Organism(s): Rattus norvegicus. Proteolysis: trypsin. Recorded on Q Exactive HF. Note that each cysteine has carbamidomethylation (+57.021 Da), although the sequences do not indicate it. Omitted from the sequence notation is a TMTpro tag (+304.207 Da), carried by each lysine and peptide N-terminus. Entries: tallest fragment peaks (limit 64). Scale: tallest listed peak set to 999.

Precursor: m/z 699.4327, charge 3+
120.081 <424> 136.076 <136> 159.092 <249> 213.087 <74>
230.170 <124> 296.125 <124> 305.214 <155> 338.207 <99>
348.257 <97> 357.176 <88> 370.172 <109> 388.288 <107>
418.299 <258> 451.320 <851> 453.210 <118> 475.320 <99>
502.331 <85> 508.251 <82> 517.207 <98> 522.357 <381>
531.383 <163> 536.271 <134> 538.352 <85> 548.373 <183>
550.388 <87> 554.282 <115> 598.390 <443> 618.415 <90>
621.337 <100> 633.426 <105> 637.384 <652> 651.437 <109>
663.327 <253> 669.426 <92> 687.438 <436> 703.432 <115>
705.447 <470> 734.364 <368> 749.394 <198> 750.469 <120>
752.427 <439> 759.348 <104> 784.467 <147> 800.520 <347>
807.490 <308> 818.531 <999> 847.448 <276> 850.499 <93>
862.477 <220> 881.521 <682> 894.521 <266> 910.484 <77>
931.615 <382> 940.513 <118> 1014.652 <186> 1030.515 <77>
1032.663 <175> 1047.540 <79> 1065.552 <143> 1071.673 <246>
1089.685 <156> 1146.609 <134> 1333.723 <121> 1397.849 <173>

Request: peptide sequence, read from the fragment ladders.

Taking the precursor at m/z 699.4327 with its charge of 3+, we get a neutral mass of 2095.276 Da.

y series, read from the C-terminus, beginning at water plus a proton (19.018):
y1 451.320: +432.302 = K(+304.21)
y2 522.357: +71.037 = A
y3 637.384: +115.027 = D
y4 750.469: +113.085 = L/I
y5 807.490: +57.021 = G
y6 894.521: +87.031 = S
Last y ion to whole peptide (MH+): 1201.76 = a gap (residues unknown)

In the b series, reading runs from the N-terminus and begins at a proton (1.007):
b1 418.299: +417.292 = L/I with the terminal +304.21
b2 531.383: +113.084 = L/I
b3 618.415: +87.032 = S
b4 705.447: +87.032 = S
b5 818.531: +113.084 = L/I
b6 931.615: +113.084 = L/I
b7 1032.663: +101.048 = T
b8 1089.685: +57.022 = G

Joining the ladders at b 1089.685 and y 894.521: 113.08 = L/I

Match: IISSLITGLSGLDAK, calculated mass 2095.275 Da. Telling L from I takes more than these masses.

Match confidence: firm, 99%
Assigned peaks: cleaved tag 305.21; internal GLDA 357.18; b1 418.30; y1 451.32; y2 522.36; b2 531.38; b3 618.42; y3 637.38; b4-H2O 687.44; b4 705.45; y4 750.47; b5-H2O 800.52; y5 807.49; b5 818.53; y6 894.52; b6 931.62; b7-H2O 1014.65; b7 1032.66; b8-H2O 1071.67; b8 1089.69